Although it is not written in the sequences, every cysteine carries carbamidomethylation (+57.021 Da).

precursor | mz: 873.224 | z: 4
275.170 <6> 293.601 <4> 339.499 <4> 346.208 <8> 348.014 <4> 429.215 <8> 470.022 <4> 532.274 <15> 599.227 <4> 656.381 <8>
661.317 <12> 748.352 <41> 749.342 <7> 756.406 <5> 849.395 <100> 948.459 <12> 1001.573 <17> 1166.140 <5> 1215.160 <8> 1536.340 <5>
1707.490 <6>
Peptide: VITEELAKQVLTEYGVKVPPYALVTSEADAAGK
Certainty: 90%
Next best: none in contention
Modifications: none
Elemental formula: C158H257N37O51
Calculated monoisotopic mass: 3488.8654 Da
Share of listed intensity explained: 76%
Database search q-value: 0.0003
Protein match: CoA-binding protein (NVIE_003120, A0A060HMT2)
Location: 20-52
Organism: Nitrososphaera viennensis
Observed mass: 3488.867 Da
Order not shown by the fragments: V1-A7, K8-A22, A28-D29, A31-K33
Annotated peaks: 275.17: y(3), 346.21: y(4), 532.27: y(6), 661.32: y(7), 748.35: y(8), 849.40: y(9), 948.46: y(10), 756.41: b(7), 1215.16: b(22)²⁺, 429.22: PPYA internal

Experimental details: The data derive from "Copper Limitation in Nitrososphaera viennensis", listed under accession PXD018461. Sample origin: Nitrososphaera viennensis EN76. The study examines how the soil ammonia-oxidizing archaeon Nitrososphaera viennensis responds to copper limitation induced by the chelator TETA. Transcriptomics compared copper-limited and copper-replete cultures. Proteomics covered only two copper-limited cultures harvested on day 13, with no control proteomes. Conditions of this sample: strain: EN76; material: cells; treatment: copper limitation (TETA chelator); time: 13 days; extract: TRIzol protein extract. The peptides come from proteins digested with trypsin. The instrument in this experiment was Q Exactive Plus. Fragments with a clear isotope pattern were recalculated as singly charged ions.